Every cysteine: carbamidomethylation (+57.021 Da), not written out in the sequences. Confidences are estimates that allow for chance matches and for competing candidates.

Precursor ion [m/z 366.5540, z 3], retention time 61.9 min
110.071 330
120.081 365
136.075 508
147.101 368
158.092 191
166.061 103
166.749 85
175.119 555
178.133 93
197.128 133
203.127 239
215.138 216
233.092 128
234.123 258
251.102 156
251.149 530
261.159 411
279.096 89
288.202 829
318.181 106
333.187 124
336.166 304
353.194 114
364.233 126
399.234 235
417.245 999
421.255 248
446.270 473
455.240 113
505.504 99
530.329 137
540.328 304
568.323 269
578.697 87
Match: LHLGFIEIR - very strong, 99%
Chemical formula: C52H84N14O12 | Theoretical neutral mass: 1096.6393 Da | Precursor mass error: +0.8 ppm | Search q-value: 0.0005 | Protein match: Putative RNA-binding protein Luc7-like 2 (LUC7L2, Q9Y383) | Location: 214-222 | Protein's organism: Homo sapiens | Stretches of unproven order: L1-H2
Peak annotations: {"110.071": "imm. H", "120.081": "imm. F", "158.092": "y1-NH3", "175.119": "y1", "251.149": "b2", "261.159": "int(FI)", "288.202": "y2", "318.181": "int(LGF)", "364.233": "b3", "399.234": "y3-H2O", "417.245": "y3", "421.255": "b4", "455.240": "int(HLGF)", "530.329": "y4", "540.328": "a5", "568.323": "b5"}

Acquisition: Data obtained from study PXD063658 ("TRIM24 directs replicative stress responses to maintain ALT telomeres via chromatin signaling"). Source organism: Homo sapiens. Biotin labelling overnight in living cells, lysis, streptavidin bead pull-down, on-bead trypsin digestion, C18 cleanup; nanoLC on 50 cm PepMap C18 over 95 min, Orbitrap Fusion Lumos, data-dependent HCD. The sample: material: cells; extract: streptavidin pull-down of biotinylated proteins. The sample was digested using trypsin. Fragmentation was carried out by HCD, with Orbitrap Fusion Lumos as the instrument.